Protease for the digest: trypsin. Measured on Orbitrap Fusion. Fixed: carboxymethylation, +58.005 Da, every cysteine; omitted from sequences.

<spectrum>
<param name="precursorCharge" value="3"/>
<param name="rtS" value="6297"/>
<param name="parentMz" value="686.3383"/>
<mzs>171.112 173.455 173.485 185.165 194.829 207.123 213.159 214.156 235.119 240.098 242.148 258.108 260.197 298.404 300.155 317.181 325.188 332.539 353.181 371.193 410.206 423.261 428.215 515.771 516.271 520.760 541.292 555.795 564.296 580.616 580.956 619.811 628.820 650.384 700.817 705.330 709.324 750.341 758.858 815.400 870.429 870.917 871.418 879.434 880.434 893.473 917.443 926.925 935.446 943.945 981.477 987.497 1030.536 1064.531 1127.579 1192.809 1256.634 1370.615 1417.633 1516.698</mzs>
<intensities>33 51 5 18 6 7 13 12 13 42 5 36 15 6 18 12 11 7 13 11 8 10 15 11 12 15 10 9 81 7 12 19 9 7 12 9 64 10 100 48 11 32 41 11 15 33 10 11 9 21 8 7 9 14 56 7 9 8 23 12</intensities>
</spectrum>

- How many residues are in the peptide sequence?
  The peptide has 17 residues.

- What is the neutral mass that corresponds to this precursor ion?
  It comes to 2055.993 Da, via (m/z − 1.00728) × 3.

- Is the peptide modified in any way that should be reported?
  No modification to report.

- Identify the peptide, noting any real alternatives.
  GLEQIVCEPHNEINYLK (very high, 99%)

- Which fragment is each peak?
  {"171.112": "b(2)", "185.165": "internal IV-CO", "207.123": "internal PH-CO", "213.159": "internal IV", "214.156": "internal QI-CO", "235.119": "internal PH", "240.098": "internal EQ-H2O", "242.148": "internal QI", "258.108": "internal EQ", "260.197": "y(2)", "300.155": "b(3)", "317.181": "y(5)-NH3^2+", "353.181": "internal LEQ-H2O", "371.193": "internal LEQ", "410.206": "b(4)-H2O", "423.261": "y(3)", "428.215": "b(4)", "515.771": "y(8)^2+", "516.271": "y(8)^2+ 13C", "541.292": "b(5)", "564.296": "y(9)^2+", "619.811": "y(10)-H2O^2+", "628.820": "y(10)^2+", "650.384": "y(5)", "700.817": "y(11)-NH3^2+", "705.330": "internal PHNEIN", "709.324": "y(11)^2+", "750.341": "y(12)-NH3^2+", "758.858": "y(12)^2+", "815.400": "y(13)^2+", "870.429": "y(14)-H2O^2+", "870.917": "y(14)-NH3^2+", "871.418": "y(14)-NH3^2+ 13C", "879.434": "y(14)^2+", "893.473": "y(7)", "935.446": "y(15)-NH3^2+", "943.945": "y(15)^2+", "1030.536": "y(8)", "1127.579": "y(9)", "1256.634": "y(10)", "1417.633": "y(11)", "1516.698": "y(12)"}

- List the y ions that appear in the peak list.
  y2, y3, y5, y7, y8, y9, y10, y11, y12, y13, y14 and y15.

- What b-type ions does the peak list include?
  b2, b3, b4 and b5.